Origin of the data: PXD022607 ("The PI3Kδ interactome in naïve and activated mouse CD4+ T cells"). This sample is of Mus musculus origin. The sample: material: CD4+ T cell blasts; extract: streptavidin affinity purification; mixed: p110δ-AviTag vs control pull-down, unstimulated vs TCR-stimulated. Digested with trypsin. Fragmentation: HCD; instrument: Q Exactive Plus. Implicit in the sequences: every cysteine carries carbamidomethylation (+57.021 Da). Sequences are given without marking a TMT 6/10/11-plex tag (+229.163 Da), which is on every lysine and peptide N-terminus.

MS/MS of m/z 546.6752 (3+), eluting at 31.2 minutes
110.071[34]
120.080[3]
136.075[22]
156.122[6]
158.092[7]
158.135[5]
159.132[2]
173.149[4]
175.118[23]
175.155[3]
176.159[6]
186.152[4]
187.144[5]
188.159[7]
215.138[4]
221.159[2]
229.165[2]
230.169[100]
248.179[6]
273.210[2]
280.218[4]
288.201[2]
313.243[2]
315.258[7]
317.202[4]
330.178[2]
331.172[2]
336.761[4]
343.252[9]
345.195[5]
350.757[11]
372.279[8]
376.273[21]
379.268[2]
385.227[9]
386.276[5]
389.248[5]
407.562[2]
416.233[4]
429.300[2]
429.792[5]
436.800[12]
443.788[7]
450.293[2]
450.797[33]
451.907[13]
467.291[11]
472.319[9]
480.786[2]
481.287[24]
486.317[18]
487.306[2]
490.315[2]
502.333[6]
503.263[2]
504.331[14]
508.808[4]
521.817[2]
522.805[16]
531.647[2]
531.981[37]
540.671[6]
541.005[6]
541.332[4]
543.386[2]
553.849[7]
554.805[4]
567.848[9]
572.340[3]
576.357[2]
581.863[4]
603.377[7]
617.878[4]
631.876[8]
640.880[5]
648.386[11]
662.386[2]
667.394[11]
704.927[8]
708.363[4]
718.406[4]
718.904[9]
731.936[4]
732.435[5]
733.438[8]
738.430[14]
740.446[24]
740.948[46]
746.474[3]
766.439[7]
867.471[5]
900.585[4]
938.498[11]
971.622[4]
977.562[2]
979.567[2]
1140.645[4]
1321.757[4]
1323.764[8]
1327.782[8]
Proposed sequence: LKAEAYQK (prob. 0.99)
Modifications: only the fixed ones | Molecular formula: C67[13C]12H131N14[15N]3O19 | Calculated monoisotopic mass: 1637.0121 Da | Mass error: -5.1 ppm | Bonds covered: 7 of 7 | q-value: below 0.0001 | From protein: Flotillin-2 (Flot2, Q60634) | Position in protein: 343-350 | Protein's organism: Mus musculus | Observed mass: 1637.004 Da | Order not shown by the fragments: none
Annotation: 230.169 cleaved tag, 450.797 b4^2, 136.075 immonium Y, 376.273 y1, 486.317 b5^2, 738.430 y4, 504.331 y2, 667.394 y3, 648.386 y7^2, 350.757 b2^2, 343.252 b1, 567.848 b6^2, 631.876 b7^2, 315.258 a1, 541.005 precursor-H2O^3 13C, 540.671 precursor-H2O^3, 386.276 b3^2, 867.471 y5, 900.585 b4, 971.622 b5, 487.306 y2-NH3